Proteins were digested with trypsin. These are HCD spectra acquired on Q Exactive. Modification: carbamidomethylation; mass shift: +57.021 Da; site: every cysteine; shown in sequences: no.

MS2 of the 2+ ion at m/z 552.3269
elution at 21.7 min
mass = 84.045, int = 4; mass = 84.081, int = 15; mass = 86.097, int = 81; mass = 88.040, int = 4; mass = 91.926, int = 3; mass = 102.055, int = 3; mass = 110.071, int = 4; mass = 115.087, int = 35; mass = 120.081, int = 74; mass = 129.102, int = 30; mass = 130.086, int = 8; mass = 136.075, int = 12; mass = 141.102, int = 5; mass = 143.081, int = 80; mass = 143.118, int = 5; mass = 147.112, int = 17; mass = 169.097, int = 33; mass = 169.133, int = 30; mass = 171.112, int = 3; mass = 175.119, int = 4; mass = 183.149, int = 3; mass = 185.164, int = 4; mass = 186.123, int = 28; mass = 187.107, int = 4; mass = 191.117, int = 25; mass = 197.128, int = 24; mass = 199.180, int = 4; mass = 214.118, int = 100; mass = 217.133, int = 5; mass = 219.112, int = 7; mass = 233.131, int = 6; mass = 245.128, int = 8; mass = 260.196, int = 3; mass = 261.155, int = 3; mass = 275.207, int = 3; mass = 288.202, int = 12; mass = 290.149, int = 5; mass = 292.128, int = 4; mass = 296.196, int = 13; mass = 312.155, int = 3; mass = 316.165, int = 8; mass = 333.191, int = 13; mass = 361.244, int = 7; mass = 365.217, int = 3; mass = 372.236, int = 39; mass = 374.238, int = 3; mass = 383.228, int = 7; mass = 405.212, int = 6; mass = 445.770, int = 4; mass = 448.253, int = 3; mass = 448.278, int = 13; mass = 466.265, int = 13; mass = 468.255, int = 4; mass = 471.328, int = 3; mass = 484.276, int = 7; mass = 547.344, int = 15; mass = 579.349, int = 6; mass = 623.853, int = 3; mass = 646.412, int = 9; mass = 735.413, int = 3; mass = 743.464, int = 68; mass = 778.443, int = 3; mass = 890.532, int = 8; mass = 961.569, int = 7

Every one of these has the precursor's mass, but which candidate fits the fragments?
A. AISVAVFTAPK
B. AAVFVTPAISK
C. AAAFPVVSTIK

Choose C, AAAFPVVSTIK. Series b and y, matched ions: 1 for A, 3 for B and 13 for C.

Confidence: 99%
Assigned peaks:
147.112	y1
260.196	y2
361.244	y3
448.278	y4
547.344	y5
646.412	y6
743.464	y7
372.236	y7++
890.532	y8
445.770	y8++
961.569	y9
143.081	b2
214.118	b3
129.102	y1-H2O
130.086	y1-NH3
115.087	a2
186.123	a3
169.097	int(VS-H2O)
169.133	int(PV-CO)
187.107	int(VS)
191.117	int(AF-CO)
197.128	int(PV)
217.133	int(FP-CO)
219.112	int(AF)
245.128	int(FP)
290.149	int(AAF)
296.196	int(PVV)
316.165	int(AFP)
383.228	int(PVVS)
484.276	int(PVVST)
84.081	imm K-NH3
86.097	imm L/I
120.081	imm F